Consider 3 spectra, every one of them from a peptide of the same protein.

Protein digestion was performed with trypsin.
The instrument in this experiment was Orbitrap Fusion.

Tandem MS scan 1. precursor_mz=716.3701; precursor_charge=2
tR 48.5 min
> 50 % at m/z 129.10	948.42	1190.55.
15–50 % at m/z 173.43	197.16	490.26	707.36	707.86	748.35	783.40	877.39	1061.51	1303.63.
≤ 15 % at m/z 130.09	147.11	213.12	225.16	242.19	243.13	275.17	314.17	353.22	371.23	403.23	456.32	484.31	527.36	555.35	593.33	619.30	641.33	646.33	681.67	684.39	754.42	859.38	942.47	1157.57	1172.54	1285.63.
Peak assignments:
y1	147.11
y3	275.17
y5	403.23
y6	490.26
y7	619.30
y8	748.35
y9	877.39
y10	948.42
y11	1061.51
y12	1190.55
y13	1303.63
b2	242.19
b3	371.23
b4	484.31
b5	555.35
b6	684.39
b8	942.47
b11	1157.57
b13	1285.63
y1-H2O	129.10
y1-NH3	130.09
y9-H2O	859.38
y12-H2O	1172.54
b2-NH3	225.16
b3-H2O	353.22
a4	456.32
a5	527.36
prec-H2O^2	707.36
prec-NH3^2	707.86
IE internal	243.13
ELA internal	314.17
Best match: KIELAEEESGAGAK
Confidence: almost certain

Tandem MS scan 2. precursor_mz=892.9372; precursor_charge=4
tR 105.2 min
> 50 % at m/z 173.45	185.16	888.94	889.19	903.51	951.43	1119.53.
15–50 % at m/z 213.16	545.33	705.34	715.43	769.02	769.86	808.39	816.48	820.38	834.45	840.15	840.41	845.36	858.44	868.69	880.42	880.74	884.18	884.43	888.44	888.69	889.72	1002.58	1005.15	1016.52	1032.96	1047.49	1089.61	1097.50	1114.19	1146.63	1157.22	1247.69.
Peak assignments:
y5	545.33
y7	715.43
y8	816.48
y9	903.51
y10	1002.58
y11	1089.61
y12	1146.63
y13	1247.69
y16^2	834.45
y28^3	1047.49
y30^3	1119.53
y31^3	1157.22
b2	213.16
b12^2	705.34
b13^2	769.86
b14^2	820.38
b16^2	951.43
b17^2	1032.96
b8-H2O	840.41
a2	185.16
prec-H2O^4	888.44
prec-NH3^4	888.69
prec-NH3^4 13C	888.94
prec-NH3^4 13C2	889.19
Best match: VLSEQTAEREEHETFDYKETGSVSTGLGDLLK
Confidence: almost certain

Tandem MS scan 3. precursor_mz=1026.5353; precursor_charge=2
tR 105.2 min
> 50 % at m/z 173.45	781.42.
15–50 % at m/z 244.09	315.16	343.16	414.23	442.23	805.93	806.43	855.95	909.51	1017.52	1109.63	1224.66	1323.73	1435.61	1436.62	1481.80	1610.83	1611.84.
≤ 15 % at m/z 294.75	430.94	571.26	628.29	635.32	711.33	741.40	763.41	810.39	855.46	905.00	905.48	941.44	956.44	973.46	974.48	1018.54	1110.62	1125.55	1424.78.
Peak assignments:
y7	781.42
y8	909.51
y10	1109.63
y11	1224.66
y12	1323.73
y13	1424.78
y14	1481.80
y14^2	741.40
y15	1610.83
y15^2	805.93
y16^2	855.46
y17^2	905.00
b3	244.09
b4	343.16
b5	442.23
b6	571.26
b7	628.29
b8-H2O	711.33
b9-H2O	810.39
b12-H2O	1125.55
a4	315.16
a5	414.23
prec-H2O^2	1017.52
PYGAFV internal	635.32
y15^2 13C	806.43
y15 13C	1611.84
Best match: AGDVVEGTVDSIKPYGAFVK
Confidence: almost certain

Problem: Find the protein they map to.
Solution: S1 RNA-binding domain-containing protein (ABID13_001865, A0A3E2VE16, Enterocloster citroniae).

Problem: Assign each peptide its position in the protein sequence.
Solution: KIELAEEESGAGAK (55-68), AGDVVEGTVDSIKPYGAFVK (165-184), VLSEQTAEREEHETFDYKETGSVSTGLGDLLK (234-265).

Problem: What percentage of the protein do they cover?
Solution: That is 66 of 269 residues, so 25%.